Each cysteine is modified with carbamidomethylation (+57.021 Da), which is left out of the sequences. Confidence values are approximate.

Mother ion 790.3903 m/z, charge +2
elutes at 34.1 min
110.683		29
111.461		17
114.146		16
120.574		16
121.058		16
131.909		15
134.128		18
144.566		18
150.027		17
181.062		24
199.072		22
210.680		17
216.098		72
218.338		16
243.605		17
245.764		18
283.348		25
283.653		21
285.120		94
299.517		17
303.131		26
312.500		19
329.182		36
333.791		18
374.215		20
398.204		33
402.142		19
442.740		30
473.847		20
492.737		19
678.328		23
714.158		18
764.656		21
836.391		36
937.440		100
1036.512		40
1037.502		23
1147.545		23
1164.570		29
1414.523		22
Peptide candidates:
#1 SQSIQVTGTTCNVGK - very high
Formula: C63H110N20O25S | Calculated monoisotopic mass: 1578.7672 Da | Intensity explained: 49% | Bond coverage: 7 of 14 | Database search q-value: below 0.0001 | Measured neutral mass: 1578.766 Da | Order not fixed by the main ion series: S1-Q2, G8-T9, T10-K15
Assigned peaks: [(199.072, "b2-NH3"), (216.098, "b2"), (285.120, "b3-H2O"), (303.131, "b3"), (329.182, "int QSI"), (398.204, "b4-H2O"), (678.328, "y6"), (836.391, "y8"), (937.440, "y9"), (1036.512, "y10"), (1147.545, "y11-NH3"), (1164.570, "y11")]

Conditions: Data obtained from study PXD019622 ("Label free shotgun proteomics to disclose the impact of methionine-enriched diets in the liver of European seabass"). The sample derives from Dicentrarchus labrax. Conditions of this sample: material: liver; time: 85 days of feeding. The sample was digested using trypsin. Instrument of acquisition: Q Exactive.